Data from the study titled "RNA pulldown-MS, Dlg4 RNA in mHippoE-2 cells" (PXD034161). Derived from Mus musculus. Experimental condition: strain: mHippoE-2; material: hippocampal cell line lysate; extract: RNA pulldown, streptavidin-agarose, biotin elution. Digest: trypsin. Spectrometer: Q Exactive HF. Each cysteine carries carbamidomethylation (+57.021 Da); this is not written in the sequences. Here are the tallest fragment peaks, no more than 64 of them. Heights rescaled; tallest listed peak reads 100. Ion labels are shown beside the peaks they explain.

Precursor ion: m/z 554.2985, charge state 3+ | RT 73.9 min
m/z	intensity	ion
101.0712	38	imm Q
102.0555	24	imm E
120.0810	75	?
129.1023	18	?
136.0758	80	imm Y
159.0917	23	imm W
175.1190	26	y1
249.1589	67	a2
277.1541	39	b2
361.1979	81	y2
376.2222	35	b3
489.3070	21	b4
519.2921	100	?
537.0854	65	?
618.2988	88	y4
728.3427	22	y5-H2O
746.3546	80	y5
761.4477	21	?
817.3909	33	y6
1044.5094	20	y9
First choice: LYVLQGGLAQQEWR
Estimated confidence: 99%
Lower-ranked matches: none found
PTMs: none; Chemical formula: C76H117N21O21; Calculated monoisotopic mass: 1659.8733 Da; Matched intensity: 71%; Bond coverage: 9 of 13; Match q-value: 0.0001; From protein: Proteasome activator complex subunit 4 (Psme4, Q5SSW2); Position in protein: 1465-1478; Observed mass: 1659.874 Da; Order taken from the database: L1-Y2, G6-L8, Q11-E12